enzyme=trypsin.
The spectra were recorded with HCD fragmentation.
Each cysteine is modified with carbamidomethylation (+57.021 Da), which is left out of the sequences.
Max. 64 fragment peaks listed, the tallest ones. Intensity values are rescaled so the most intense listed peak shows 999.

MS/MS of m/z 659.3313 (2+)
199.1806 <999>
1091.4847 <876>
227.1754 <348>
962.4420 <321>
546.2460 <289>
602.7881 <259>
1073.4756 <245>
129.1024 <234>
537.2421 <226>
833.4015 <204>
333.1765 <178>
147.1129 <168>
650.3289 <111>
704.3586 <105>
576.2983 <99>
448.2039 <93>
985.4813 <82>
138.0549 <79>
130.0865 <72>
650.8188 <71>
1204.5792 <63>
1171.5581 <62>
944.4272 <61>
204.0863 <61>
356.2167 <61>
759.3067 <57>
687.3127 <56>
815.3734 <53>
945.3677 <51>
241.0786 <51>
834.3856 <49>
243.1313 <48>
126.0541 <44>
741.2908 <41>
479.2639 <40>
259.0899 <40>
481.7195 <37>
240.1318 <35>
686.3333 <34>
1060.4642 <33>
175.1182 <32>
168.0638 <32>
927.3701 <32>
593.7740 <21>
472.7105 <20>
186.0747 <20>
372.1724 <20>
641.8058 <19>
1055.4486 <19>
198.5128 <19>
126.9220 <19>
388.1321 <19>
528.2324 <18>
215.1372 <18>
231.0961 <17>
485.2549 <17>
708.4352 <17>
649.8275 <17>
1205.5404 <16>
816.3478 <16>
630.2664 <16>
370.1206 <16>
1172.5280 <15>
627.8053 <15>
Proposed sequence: LIEEEQKDGEK - 99%
Mods: none; Precursor error: +1.6 ppm; Cleavages seen: 9 of 10; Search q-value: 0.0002; Order not shown by the fragments: G9-E10
Fragment assignments: 199.18 = a2; 1091.48 = y9; 227.18 = b2; 962.44 = y8; 546.25 = y9++; 602.79 = y10++; 1073.48 = y9-H2O; 129.10 = y1-H2O; 537.24 = y9-H2O++; 833.40 = y7; 333.18 = y3; 147.11 = y1; 650.33 = precursor-H2O++; 704.36 = y6; 576.30 = y5; 448.20 = y4; 985.48 = b8; 130.09 = y1-NH3; 650.82 = precursor-NH3++; 1204.58 = y10; 1171.56 = b10; 944.43 = y8-H2O; 356.22 = b3; 259.09 = int EE; 481.72 = y8++; 388.13 = int EEE; 231.10 = int EE-CO